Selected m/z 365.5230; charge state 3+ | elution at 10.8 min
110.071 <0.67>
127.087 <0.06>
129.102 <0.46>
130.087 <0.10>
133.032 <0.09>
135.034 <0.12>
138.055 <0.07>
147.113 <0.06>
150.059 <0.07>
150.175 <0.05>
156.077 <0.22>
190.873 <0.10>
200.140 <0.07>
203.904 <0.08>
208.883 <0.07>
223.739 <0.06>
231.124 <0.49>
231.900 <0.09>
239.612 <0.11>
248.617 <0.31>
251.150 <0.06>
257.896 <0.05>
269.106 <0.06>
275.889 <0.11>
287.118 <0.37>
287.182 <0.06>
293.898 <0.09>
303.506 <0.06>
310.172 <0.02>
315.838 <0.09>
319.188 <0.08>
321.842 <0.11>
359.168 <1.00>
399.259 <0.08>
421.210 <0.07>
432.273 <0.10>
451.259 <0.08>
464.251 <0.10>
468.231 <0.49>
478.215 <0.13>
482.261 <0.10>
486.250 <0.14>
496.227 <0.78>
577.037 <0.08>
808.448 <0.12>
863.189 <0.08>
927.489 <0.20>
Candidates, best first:
  RSDHLAKHM [0.99]
PTMs: none
Formula: C45H75N17O13S
Error: +1.9 ppm
Backbone bonds with an ion: 5 of 8
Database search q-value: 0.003
Protein's organism: Homo sapiens
Precursor neutral mass: 1093.547 Da
Peak identities: 110.071: immonium H | 150.059: y1 | 200.140: int. AK | 239.612: b4-H2O++ | 248.617: b4++ | 251.150: int. HL | 269.106: y2-H2O | 287.118: y2 | 359.168: b3 | 464.251: b8-H2O++ | 468.231: a4 | 478.215: b4-H2O | 486.250: y4 | 496.227: b4 | 808.448: b7 | 927.489: b8-H2O

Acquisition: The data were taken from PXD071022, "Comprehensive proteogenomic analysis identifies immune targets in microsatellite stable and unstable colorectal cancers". Species sampled: Homo sapiens. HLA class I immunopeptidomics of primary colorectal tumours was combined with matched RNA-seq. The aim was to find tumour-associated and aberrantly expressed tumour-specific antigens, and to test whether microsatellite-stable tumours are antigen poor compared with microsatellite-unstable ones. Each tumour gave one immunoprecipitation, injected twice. Conditions of this sample: material: primary tumor tissue (colon); clinical group: gastrointestinal stromal tumor; extract: HLA class I peptides (W6/32 immunoprecipitation). Data were acquired on peptides that had not been treated with a protease. Spectrometer: Orbitrap Ascend.